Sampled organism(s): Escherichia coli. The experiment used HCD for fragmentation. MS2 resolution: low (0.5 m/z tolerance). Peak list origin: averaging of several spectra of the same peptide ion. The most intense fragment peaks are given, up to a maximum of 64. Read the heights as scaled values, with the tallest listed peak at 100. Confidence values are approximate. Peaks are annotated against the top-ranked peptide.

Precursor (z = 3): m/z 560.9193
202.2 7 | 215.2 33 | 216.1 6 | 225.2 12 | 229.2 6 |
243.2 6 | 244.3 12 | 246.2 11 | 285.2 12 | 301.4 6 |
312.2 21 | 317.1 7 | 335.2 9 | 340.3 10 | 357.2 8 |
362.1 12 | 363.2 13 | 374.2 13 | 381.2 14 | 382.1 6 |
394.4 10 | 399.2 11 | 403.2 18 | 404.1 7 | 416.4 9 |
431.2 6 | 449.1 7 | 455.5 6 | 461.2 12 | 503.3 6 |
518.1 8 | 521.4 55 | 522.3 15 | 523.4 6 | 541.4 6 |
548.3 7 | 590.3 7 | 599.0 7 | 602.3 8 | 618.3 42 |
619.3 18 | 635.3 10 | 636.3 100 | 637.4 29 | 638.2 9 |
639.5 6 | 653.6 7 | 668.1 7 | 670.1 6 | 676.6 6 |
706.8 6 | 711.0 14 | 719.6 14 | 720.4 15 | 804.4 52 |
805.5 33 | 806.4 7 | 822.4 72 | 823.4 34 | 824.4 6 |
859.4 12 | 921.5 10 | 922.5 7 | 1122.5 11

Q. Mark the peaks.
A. 246.2 -> y2 | 374.2 -> y3 | 521.4 -> y4 | 636.3 -> y5 | 822.4 -> y6 | 921.5 -> y7 | 461.2 -> y7(2+) | 1122.5 -> y9 | 225.2 -> b2 | 312.2 -> b3 | 399.2 -> b4 | 859.4 -> b8 | 229.2 -> y2-NH3 | 357.2 -> y3-NH3 | 503.3 -> y4-H2O | 804.4 -> y6-H2O | 618.3 -> y5-H2O or a6 | 522.3 -> y4 M+1 | 637.4 -> y5 M+1 | 805.5 -> y6-H2O M+1 | 823.4 -> y6 M+1 | 922.5 -> y7 M+1

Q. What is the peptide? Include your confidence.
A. E[Glu->pyro-Glu]ISSC[Carbamidomethyl]SNVWDFQAR
Chance of being right: 99%

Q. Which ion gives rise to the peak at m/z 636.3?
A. At m/z 636.3: y5, corresponding to the last 5 residues (DFQAR), charge 1+.

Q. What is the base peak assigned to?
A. The signal at m/z 636.3 is annotated y5: the last 5 residues (DFQAR), charge 1+.

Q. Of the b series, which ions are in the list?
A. b2, b3, b4 and b8.